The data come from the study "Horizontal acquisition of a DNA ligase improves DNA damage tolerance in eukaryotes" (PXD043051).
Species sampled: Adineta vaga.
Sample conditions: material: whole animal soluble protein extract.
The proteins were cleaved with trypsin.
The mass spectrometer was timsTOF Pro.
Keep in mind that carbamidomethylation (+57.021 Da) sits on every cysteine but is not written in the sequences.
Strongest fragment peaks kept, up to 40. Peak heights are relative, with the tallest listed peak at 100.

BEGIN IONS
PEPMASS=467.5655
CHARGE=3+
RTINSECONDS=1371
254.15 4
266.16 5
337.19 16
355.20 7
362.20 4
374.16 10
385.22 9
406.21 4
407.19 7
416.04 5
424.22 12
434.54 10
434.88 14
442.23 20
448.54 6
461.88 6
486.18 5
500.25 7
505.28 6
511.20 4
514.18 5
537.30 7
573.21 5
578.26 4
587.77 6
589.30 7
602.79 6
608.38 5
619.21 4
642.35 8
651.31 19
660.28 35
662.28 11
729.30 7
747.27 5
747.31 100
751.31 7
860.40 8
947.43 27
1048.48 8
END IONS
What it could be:
  VPGVTSISCDTHK (prob. 0.99)
Formula: C58H97N17O21S | Monoisotopic mass: 1399.6766 Da | Error: -1.4 ppm | Matched intensity: 66% | Cleavages seen: 10 of 12 | Observed mass: 1399.675 Da | Stretches of unproven order: T11-K13
Identified fragments: 254.15: b3 | 266.16: y2-H2O | 355.20: int PGVT | 374.16: y6++ | 385.22: y3 | 434.54: y12+++ | 434.88: y12+++ iso1 | 442.23: int PGVTS | 500.25: y4 | 602.79: y11++ | 651.31: y12++ | 660.28: y5 | 729.30: y6-H2O | 747.31: y6 | 860.40: y7 | 947.43: y8 | 1048.48: y9